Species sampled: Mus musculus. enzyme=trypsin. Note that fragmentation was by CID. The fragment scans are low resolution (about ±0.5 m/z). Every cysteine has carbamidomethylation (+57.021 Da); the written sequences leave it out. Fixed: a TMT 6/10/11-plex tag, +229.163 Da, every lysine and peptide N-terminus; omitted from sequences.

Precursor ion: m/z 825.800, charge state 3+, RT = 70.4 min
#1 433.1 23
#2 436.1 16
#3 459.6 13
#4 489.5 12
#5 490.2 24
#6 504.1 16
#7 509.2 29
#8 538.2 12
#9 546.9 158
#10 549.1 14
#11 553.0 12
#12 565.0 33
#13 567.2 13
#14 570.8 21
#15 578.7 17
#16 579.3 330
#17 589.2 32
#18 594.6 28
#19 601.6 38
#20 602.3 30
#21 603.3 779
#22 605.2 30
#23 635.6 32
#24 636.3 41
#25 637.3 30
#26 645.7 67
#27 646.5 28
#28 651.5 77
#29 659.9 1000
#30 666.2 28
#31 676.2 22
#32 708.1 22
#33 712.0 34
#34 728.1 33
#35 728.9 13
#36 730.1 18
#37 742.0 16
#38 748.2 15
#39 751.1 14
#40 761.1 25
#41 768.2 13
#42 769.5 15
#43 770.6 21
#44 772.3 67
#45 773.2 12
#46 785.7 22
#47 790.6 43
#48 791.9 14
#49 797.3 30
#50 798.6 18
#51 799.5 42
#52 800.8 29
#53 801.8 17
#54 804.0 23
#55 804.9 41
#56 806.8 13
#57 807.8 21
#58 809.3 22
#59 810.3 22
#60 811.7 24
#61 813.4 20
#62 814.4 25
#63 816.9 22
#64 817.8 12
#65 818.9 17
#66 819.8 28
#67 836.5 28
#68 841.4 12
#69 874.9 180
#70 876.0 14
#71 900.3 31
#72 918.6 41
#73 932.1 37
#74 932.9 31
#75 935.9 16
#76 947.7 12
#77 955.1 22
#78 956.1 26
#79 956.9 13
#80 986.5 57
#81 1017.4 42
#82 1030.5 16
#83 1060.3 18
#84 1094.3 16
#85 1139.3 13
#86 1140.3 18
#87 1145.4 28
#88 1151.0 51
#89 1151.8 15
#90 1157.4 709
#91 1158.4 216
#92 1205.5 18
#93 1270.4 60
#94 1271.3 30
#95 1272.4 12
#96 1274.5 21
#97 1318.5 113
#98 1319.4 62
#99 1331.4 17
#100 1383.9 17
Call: TVHLANLNLLPQGAQATSELR
Reliability: high, 99%
Next best: none
PTMs: only the fixed ones
Formula: C105[13C]4H184N31[15N]O33
Monoisotopic mass: 2474.3808 Da
Share of listed intensity explained: 66%
Bonds covered: 10 of 20
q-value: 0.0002
Order taken from the database: T1-N8, P11-Q12, S18-L20
Fragment annotation: 605.2 is y5 | 676.2 is y6 +A | 804.0 is y7 +Q | 1157.4 is y11 | 579.3 is y11++ | 1270.4 is y12 +L | 635.6 is y12++ | 546.9 is b8++ | 603.3 is b9++ +L | 1318.5 is b10 +L | 659.9 is b10++ | 772.3 is b12++ +PQ | 800.8 is b13++ +G | 836.5 is b14++ +A | 900.3 is b15++ +Q | 986.5 is b17++ +AT | 1151.0 is b20++ +SEL | 1158.4 is y11 isotope | 1271.3 is y12 isotope | 1319.4 is b10 isotope